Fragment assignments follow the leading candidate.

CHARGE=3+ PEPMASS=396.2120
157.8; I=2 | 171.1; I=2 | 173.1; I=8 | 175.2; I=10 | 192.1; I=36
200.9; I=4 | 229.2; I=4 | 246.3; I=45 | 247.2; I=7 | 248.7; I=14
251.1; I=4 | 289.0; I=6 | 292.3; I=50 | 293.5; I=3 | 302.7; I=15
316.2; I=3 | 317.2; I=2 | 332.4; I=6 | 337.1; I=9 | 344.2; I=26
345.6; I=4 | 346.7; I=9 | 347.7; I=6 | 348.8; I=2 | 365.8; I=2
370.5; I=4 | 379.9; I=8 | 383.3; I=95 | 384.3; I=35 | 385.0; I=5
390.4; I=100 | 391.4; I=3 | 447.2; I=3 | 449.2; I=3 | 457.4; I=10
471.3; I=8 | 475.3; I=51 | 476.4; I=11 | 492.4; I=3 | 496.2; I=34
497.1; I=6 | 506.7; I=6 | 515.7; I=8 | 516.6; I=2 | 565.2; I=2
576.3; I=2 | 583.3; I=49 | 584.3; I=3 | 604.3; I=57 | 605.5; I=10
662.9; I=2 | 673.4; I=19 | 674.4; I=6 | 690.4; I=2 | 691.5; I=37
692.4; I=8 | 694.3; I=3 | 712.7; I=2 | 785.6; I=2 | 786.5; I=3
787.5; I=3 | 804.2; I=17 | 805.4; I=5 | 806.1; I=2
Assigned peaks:
| m/z | ion |
|---|---|
| 175.2 | y1 +R |
| 246.3 | y2 +A |
| 383.3 | y3 +H |
| 192.1 | y3++ |
| 496.2 | y4 +L |
| 248.7 | y4++ |
| 583.3 | y5 +S |
| 292.3 | y5++ |
| 344.2 | b1 +(+229.16)-N |
| 475.3 | b2 +M |
| 604.3 | b3 +E |
| 302.7 | b3++ |
| 691.5 | b4 +S |
| 804.2 | b5 +L |
| 471.3 | b6++ +H |
| 673.4 | b4-H2O |
| 316.2 | a1 |
| 447.2 | a2 |
| 576.3 | a3 |
| 390.4 | prec-H2O+++ |
| 384.3 | y3 iso1 |
| 476.4 | b2 iso1 |
| 497.1 | y4 iso1 |
| 584.3 | y5 iso1 |
| 692.4 | b4 iso1 |
| 805.4 | b5 iso1 |
Peptide: (+229.16)-NMESLHAR [almost certain]
Mods: a TMT 6/10/11-plex tag on the N-terminus | Molecular formula: C46[13C]4H84N15[15N]O15S | Bonds covered: 7 of 7

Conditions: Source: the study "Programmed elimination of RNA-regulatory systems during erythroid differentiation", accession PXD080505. Organisms in this study: Homo sapiens and Mus musculus. Conditions of this sample: material: sorted blood reticulocytes; method: TMT multiplexed, SPS-MS3 with FAIMS; fraction: BPRP fraction 01. The proteins had been digested by trypsin. For these spectra the fragmentation method was CID. Fragment masses are of low resolution, good to about 0.5 m/z.